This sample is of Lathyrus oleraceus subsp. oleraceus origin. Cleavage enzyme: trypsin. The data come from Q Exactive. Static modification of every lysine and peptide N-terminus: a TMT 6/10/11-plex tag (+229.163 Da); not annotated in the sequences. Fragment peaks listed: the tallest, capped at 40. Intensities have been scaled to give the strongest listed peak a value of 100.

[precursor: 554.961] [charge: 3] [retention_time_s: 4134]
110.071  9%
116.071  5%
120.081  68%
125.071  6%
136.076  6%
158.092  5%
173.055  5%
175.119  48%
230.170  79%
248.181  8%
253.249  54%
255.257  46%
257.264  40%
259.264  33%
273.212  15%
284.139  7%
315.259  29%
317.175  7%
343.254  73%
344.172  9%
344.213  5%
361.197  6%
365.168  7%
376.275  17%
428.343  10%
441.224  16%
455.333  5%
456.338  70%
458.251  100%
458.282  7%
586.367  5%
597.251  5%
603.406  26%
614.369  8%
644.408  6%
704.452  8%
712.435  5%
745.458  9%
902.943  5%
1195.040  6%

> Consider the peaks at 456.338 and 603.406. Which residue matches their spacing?
The peaks are 147.068 apart, matching phenylalanine (F) with residue mass 147.068.

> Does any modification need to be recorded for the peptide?
The answer is no.

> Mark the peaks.
y1 at 175.119 | y2 at 361.197 | y3 at 458.251 | b1 at 343.254 | b2 at 456.338 | b3 at 603.406 | b4 at 704.452 | y1-NH3 at 158.092 | y2-NH3 at 344.172 | y3-NH3 at 441.224 | a1 at 315.259 | a2 at 428.343 | internal PW at 284.139 | Imm-F at 120.081 | tag ion at 230.170

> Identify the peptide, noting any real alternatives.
{"IIFTNGSQDPWR": 0.90}